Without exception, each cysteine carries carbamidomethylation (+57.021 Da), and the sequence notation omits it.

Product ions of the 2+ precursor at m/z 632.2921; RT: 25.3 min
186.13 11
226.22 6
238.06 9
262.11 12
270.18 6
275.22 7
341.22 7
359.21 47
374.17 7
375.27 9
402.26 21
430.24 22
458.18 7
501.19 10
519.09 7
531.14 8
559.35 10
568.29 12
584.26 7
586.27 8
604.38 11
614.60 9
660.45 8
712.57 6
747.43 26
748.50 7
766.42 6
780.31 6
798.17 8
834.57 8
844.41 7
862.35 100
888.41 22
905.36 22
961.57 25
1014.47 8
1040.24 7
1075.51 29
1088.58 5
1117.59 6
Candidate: STNVDSTEAPDK
Conf.: almost certain, 99%
Monoisotopic mass: 1262.5626 Da
Error: +5.5 ppm
Share of listed intensity explained: 73%
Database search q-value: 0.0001
Observed mass: 1262.570 Da
Stretches of unproven order: S1-T2
Identified fragments: 262.11 y2 | 275.22 a3 | 341.22 y3-H2O | 359.21 y3 | 402.26 b4 | 430.24 y4 | 559.35 y5 | 586.27 b6-H2O | 604.38 b6 | 660.45 y6 | 747.43 y7 | 748.50 y7 iso1 | 834.57 b8 | 844.41 y8-H2O | 862.35 y8 | 888.41 b9-NH3 | 905.36 b9 | 961.57 y9 | 1075.51 y10 | 1117.59 b11

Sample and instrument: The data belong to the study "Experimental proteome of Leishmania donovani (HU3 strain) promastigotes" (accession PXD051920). Species: Leishmania donovani. Sample details: strain: HU3; material: promastigote cells; time: mid-logarithmic growth phase; medium: RPMI with 10% fetal bovine serum and hemin. Peptides were generated by digestion with trypsin. Measurements were performed with LTQ Orbitrap Velos as the instrument. MS2 resolution: low (0.5 m/z tolerance).